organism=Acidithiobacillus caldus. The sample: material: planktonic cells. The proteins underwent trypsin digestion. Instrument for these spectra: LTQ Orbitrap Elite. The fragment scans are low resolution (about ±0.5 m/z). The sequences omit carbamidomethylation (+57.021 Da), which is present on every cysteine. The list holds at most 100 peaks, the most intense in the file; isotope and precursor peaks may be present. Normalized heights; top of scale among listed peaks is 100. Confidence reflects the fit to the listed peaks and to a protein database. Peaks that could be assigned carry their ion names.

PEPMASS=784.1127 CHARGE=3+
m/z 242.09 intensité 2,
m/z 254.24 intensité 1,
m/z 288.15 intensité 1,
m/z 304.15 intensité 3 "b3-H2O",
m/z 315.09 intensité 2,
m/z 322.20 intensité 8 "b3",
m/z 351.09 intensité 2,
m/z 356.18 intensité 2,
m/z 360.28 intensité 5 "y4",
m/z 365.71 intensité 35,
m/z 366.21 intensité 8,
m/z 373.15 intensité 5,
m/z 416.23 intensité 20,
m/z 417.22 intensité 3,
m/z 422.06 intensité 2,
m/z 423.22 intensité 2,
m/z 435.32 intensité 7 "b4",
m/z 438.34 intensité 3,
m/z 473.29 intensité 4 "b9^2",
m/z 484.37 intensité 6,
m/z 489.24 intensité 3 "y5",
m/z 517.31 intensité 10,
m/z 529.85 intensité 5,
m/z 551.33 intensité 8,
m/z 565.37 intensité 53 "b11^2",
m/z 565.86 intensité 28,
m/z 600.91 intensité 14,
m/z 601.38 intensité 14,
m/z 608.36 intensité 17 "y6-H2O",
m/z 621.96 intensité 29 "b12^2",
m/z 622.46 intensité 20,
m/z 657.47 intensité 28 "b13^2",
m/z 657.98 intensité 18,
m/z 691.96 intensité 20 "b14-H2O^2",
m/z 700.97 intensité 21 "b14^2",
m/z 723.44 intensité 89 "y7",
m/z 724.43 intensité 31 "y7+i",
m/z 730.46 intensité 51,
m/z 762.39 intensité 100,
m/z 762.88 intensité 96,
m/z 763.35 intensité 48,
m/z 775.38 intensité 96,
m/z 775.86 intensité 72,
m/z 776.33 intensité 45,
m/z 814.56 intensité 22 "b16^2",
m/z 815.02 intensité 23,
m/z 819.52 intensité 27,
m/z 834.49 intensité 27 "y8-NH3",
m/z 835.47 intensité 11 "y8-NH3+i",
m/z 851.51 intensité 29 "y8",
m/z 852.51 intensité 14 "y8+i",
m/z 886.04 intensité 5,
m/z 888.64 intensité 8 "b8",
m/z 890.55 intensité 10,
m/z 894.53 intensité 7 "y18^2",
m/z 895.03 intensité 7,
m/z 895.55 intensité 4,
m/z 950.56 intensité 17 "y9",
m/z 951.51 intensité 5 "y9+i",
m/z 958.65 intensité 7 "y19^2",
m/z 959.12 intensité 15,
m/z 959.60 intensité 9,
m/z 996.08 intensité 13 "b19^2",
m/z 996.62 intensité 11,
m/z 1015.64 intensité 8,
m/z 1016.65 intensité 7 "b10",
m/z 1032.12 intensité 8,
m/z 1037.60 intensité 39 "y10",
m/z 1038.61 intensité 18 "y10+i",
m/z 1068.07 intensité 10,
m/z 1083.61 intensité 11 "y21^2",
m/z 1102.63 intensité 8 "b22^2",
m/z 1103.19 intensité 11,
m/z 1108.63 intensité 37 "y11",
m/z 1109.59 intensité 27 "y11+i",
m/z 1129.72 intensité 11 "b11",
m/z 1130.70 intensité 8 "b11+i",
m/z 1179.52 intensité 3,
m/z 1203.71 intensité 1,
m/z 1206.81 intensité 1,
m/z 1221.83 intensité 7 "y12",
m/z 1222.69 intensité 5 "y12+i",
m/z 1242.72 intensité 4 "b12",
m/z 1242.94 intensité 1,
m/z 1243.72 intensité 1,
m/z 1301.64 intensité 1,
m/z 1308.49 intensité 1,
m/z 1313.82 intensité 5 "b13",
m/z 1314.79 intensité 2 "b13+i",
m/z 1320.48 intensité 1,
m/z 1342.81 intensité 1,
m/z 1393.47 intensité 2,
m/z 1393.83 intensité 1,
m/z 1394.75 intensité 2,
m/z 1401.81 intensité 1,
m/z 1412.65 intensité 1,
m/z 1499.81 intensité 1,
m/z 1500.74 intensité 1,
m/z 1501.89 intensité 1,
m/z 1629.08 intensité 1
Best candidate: ALHLKEPVGALIASVQPHEAAAK
P(correct): 99%
PTMs: none | Formula: C106H176N30O30 | Calculated monoisotopic mass: 2349.3169 Da | Precursor error: -0.3 ppm | Cleavages seen: 16 of 22 | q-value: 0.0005 | Protein match: Probable periplasmic serine endoprotease DegP-like (BAE27_11610, A0A1E7YVL6) | Protein positions: 311-333 | Protein's organism: Acidithiobacillus caldus | Measured neutral mass: 2349.316 Da